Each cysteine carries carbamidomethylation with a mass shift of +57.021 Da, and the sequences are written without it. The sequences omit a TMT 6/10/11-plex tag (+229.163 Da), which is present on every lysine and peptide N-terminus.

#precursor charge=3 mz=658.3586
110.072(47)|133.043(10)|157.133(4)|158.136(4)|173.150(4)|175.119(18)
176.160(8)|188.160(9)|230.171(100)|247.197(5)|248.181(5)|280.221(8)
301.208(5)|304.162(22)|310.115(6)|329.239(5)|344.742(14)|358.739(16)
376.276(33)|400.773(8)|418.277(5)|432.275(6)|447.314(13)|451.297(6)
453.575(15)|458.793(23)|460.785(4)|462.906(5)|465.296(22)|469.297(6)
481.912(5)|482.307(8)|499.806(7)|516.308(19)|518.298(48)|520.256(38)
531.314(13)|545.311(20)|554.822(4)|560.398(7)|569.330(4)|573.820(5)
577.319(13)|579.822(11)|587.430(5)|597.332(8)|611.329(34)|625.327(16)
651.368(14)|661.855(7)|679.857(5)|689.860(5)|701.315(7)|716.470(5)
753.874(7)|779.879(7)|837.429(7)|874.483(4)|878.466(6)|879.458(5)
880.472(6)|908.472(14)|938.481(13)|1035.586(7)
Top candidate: KEFGDTGEGW(+31.99)K 0.90
Mods: dioxidation on W10
Molecular formula: C80[13C]12H140N17[15N]3O27
Monoisotopic mass: 1972.0510 Da
Share of listed intensity explained: 35%
Bond coverage: 9 of 10
Taxon: Mus musculus
Precursor neutral mass: 1972.054 Da
Residues whose order the peaks leave open: G9-W10
Identified fragments:
| m/z | ion |
|---|---|
| 230.171 | cleaved tag |
| 518.298 | b5²⁺ |
| 376.276 | y1 |
| 358.739 | b2²⁺ |
| 651.368 | y3 |
| 577.319 | y2-NH3 |
| 938.481 | y6 |
| 597.332 | b7²⁺ |
| 837.429 | y5 |
| 1035.586 | b5 |
| 661.855 | b8²⁺ |
| 432.275 | b3²⁺ |
| 716.470 | b2 |
| 587.430 | b1 |
| 460.785 | b4²⁺ |

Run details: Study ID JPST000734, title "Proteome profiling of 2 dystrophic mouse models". Taxon: Mus musculus. Recorded for this sample: strain: C57BL/6 background; material: tibialis anterior muscle; health: mixed: healthy and Duchenne muscular dystrophy models; time: 80 weeks of age; multiplexed genotypes: wild type, mdx, mdx52 (3 mice each); fraction: IEF fraction 60. The digestion used trypsin. The instrument in this experiment was Q Exactive; ions were fragmented by HCD.